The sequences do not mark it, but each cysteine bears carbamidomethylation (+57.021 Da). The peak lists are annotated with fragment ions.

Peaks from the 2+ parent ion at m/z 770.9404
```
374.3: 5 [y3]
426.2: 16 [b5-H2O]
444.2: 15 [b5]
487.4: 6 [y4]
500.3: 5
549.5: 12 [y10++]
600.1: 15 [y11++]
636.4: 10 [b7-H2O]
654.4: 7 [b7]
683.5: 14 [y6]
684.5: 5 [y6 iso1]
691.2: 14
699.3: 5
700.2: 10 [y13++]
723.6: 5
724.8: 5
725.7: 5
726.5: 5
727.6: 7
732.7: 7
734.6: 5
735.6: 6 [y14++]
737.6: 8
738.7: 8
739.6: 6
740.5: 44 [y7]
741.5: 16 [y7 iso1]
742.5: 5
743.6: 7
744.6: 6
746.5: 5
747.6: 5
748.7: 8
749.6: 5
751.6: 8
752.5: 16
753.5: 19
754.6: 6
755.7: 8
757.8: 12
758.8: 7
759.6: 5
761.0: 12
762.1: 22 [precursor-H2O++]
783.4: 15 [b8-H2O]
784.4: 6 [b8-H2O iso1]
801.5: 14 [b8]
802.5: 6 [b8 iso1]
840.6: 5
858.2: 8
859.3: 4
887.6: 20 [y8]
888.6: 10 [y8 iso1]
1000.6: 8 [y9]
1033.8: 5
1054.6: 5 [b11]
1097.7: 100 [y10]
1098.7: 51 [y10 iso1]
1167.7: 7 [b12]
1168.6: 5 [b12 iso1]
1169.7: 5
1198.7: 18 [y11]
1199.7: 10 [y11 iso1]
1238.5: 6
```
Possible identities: {"AAGE(me)TPLFGPVLNIK": 0.85}
Modifications: methylation on E4
Chemical formula: C72H117N17O20
Calculated monoisotopic mass: 1539.8661 Da
Error: +0.1 ppm
Intensity explained: 66%
Order not fixed by the main ion series: G3-E4, P10-V11, N13-K15

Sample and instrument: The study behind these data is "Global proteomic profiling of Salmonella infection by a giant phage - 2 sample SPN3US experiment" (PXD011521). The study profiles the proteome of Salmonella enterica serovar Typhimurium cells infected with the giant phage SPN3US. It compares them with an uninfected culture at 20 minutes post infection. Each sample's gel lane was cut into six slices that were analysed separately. Protein digestion was performed with trypsin. The instrument used was LTQ Orbitrap Velos. Fragments were measured at unit resolution, so match them within 0.5 m/z.